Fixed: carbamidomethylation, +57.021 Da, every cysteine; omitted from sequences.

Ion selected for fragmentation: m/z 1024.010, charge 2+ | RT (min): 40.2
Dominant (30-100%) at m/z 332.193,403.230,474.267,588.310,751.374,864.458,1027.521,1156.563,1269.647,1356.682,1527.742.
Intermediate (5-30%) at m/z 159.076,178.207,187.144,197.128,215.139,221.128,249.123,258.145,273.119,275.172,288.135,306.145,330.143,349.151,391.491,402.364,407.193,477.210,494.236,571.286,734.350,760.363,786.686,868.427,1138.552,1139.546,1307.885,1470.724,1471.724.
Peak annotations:
| m/z | ion |
|---|---|
| 275.172 | y2+ +QK |
| 332.193 | y3+ +G |
| 403.230 | y4+ +A |
| 474.267 | y5+ +A |
| 588.310 | y6+ +N |
| 751.374 | y7+ +Y |
| 864.458 | y8+ +I |
| 1027.521 | y9+ +Y |
| 1156.563 | y10+ +E |
| 1269.647 | y11+ +I |
| 1356.682 | y12+ +S |
| 1470.724 | y13+ +N |
| 1527.742 | y14+ +G |
| 215.139 | b2+ +IT |
| 258.145 | y2-NH3+ |
| 571.286 | y6-NH3+ |
| 734.350 | y7-NH3+ |
| 1138.552 | y10-H2O+ |
| 1139.546 | y10-NH3+ |
| 197.128 | b2-H2O+ |
| 760.363 | b8-H2O+ |
| 187.144 | a2+ |
| 159.076 | internal-GT |
| 221.128 | internal-TF-CO |
| 249.123 | internal-TF |
| 273.119 | internal-TGN |
| 288.135 | internal-TFG-H2O |
| 306.145 | internal-TFG |
| 330.143 | internal-GTGN |
| 349.151 | internal-YNA |
| 407.193 | internal-TFGT |
| 1471.724 | y13+ M+1 |
Peptide matches:
1. ITFGTGNSIEYIYNAAGQK, 99%
Calculated mass: 2046.0058 Da | Intensity explained: 92% | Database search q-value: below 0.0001

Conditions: Sample: Flavobacterium johnsoniae UW101. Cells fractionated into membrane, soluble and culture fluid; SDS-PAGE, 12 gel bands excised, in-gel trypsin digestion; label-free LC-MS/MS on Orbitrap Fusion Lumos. Conditions of this sample: strain: UW101; extract: SDS-PAGE gel bands, trypsin digest. Enzymatic digestion was performed using trypsin. Acquired on Orbitrap Fusion Lumos.